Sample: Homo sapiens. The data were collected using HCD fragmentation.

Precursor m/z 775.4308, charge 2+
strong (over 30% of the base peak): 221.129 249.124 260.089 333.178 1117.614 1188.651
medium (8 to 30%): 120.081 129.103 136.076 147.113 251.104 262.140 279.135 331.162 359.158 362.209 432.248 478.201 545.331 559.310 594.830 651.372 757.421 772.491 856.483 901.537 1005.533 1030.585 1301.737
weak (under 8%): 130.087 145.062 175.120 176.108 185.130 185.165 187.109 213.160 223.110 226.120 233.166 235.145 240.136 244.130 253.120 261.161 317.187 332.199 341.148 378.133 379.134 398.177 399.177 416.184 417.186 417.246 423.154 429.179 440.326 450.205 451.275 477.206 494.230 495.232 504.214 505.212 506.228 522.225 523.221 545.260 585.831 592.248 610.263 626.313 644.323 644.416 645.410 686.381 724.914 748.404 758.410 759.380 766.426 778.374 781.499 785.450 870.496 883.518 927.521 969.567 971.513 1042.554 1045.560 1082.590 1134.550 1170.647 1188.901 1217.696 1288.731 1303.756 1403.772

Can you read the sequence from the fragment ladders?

For the precursor at m/z 775.4308 in charge state 2+, the neutral mass is 1548.847 Da.

y ions: C-terminus first, starting mass water plus a proton (19.018):
y1 147.113: +128.095 = K
y2 262.140: +115.027 = D
y3 333.178: +71.038 = A
y4 432.248: +99.070 = V
y5 545.331: +113.083 = L/I
y7 772.491: +227.160 = maybe K + V; order not shown
y8 901.537: +129.046 = E
y9 1030.585: +129.048 = E
y10 1117.614: +87.029 = S
y11 1188.651: +71.037 = A
y12 1301.737: +113.086 = L/I
Last y ion to whole peptide (MH+): 248.12 = maybe F + T; order not shown

b series | from N-terminus | start H+ (1.007):
b2 249.124: +248.117 = maybe F + T; order not shown
b3 362.209: +113.085 = L/I
b? 1005.533: +643.324 = a gap of unknown composition
b? 1288.731: +283.198 = a gap of unknown composition
From the last b ion to the whole peptide (MH+, less water): 243.11 = maybe D + K, or G + W; order not shown

The steps fix <248.117>LASEE<227.160>LVADK, where a mass stands for residues that they leave open. L = Leu or Ile.

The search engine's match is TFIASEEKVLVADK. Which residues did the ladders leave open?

The gap of 248.117 is TF, calculated 248.116.
The gap of 227.160 is KV, calculated 227.163.
Its calculated mass is 1548.840 Da, and the precursor gives 1548.847.

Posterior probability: 99%
Explained peaks: {"y1": 147.11, "y2": 262.14, "y3": 333.18, "y4": 432.25, "y5": 545.33, "y7": 772.49, "y8": 901.54, "y8^2": 451.28, "y9": 1030.59, "y10": 1117.61, "y10^2": 559.31, "y11": 1188.65, "y11^2": 594.83, "y12": 1301.74, "y12^2": 651.37, "b2": 249.12, "b3": 362.21, "b9": 1005.53, "b12": 1288.73, "y1-H2O": 129.10, "y1-NH3": 130.09, "y2-H2O": 244.13, "y11-H2O": 1170.65, "a2": 221.13, "parent-H2O^2": 766.43, "internal IA": 185.13, "internal VL-CO": 185.17, "internal VL": 213.16, "internal FI-CO": 233.17, "internal FI": 261.16, "internal FIA": 332.20, "internal KVLV": 440.33, "imm. F": 120.08}